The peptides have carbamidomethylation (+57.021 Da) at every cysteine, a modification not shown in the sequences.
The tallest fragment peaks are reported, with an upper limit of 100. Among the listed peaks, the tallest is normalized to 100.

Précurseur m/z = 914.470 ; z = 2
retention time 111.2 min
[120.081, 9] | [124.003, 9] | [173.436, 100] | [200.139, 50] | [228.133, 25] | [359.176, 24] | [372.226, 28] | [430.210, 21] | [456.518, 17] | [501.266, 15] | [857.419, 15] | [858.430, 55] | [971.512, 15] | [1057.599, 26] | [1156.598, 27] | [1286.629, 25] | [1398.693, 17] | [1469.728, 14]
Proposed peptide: NIMALENAITQQEGPAK
Probability: 99%
Elemental formula: C77H130N22O27S
Calculated monoisotopic mass: 1826.9196 Da
Intensity explained: 56%
Bond coverage: 8 of 16
Residues the ladder does not order: N1-I2, L5-E6, N7-A8, T10-Q12, G14-K17
What each peak is:
ion	m/z
a2	200.14
b2	228.13
b3	359.18
y4	372.23
b4	430.21
y5	501.27
b8	857.42
y8	858.43
y9	971.51
y11	1156.60

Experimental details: The biological source of the sample is Mus musculus. Testis lysate IP with SLX/SLXL1 antibody on protein A Dynabeads, on-bead trypsin digestion, C18 desalting, nano LC (C18 50 cm, 180 min gradient), Orbitrap Fusion, data-dependent CID. Conditions of this sample: material: testis lysate; treatment: SLX/SLXL1 antibody immunoprecipitation. Digestion of the proteins employed trypsin. Fragmentation was carried out by HCD.